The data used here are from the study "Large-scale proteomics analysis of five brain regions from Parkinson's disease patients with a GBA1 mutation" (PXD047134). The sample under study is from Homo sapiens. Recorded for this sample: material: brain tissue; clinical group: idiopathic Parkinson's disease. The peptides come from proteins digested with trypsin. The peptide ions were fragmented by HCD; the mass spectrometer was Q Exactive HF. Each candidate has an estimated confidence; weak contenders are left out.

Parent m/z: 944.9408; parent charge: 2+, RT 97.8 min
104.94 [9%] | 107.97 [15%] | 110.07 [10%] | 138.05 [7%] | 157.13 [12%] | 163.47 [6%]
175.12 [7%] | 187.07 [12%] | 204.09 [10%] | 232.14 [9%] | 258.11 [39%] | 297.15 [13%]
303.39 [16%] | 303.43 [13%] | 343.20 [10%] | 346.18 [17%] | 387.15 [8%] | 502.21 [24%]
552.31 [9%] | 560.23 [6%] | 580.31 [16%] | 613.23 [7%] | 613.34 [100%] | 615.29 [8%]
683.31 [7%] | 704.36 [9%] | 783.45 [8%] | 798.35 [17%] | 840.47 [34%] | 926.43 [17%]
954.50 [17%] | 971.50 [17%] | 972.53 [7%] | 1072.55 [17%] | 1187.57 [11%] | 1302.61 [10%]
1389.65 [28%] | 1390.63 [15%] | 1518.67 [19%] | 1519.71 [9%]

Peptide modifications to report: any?
None.

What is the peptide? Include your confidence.
GEAIESDDTMGGIPAVNGR
How sure: 0.99

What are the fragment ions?
613.34 y6
258.11 b3
840.47 y9
1389.65 y14
1518.67 y15
971.50 y10
346.18 y3
954.50 y10-NH3
1072.55 y11
187.07 b2
1187.57 y12
1302.61 y13
232.14 y2
783.45 y8
175.12 y1

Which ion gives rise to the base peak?
m/z 613.34 is y6: the last 6 residues (PAVNGR), charge 1+.

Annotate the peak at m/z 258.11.
m/z 258.11 is identified as b3, representing the first 3 residues (GEA), charge 1+.